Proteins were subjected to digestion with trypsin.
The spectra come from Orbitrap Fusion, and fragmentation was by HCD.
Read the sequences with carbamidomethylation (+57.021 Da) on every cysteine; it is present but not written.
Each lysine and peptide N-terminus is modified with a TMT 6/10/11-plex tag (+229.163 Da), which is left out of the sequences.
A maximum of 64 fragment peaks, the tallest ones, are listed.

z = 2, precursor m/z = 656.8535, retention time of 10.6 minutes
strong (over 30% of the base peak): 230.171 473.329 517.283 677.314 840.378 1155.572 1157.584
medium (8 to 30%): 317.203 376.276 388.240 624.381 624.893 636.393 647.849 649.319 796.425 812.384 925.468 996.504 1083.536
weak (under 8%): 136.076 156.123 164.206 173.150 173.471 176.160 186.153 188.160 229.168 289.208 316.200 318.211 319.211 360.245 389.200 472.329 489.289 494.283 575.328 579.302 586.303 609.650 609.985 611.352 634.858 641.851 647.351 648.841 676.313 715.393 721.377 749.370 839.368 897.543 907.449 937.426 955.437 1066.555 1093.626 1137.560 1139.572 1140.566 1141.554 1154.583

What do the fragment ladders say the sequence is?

Precursor m/z = 656.8535, charge = 2+, neutral mass = 1311.692 Da.

Here is the y series, read from the C-terminus and starting from water plus a proton (19.018):
y1 376.276: +357.258 = K(+229.16)
y2 473.329: +97.053 = P
y3 636.393: +163.064 = Y
y4 796.425: +160.032 = C(+57.02)
y5 925.468: +129.043 = E
y6 996.504: +71.036 = A
From the final y ion to the full peptide (MH+): 316.20 = S with the terminal +229.16

Reading the b ions from the N-terminus, with a proton (1.007) as the start:
b1 317.203: +316.196 = S with the terminal +229.16
b2 388.240: +71.037 = A
b3 517.283: +129.043 = E
b4 677.314: +160.031 = C(+57.02)
b5 840.378: +163.064 = Y
b6 937.426: +97.048 = P
From the last b ion up to MH+ less water: 357.26 = K(+229.16)

For the matched peptide, SAECYPK, the calculated mass is 1311.690 Da.

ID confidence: near certain, 99%
Annotation:
  136.076 imm(Y)
  230.171 cleaved tag
  289.208 a1
  317.203 b1
  360.245 a2
  376.276 y1
  388.240 b2
  473.329 y2
  489.289 a3
  517.283 b3
  636.393 y3
  647.849 precursor-18^2
  649.319 a4
  677.314 b4
  796.425 y4
  812.384 a5
  840.378 b5
  907.449 y5-18
  925.468 y5
  937.426 b6
  996.504 y6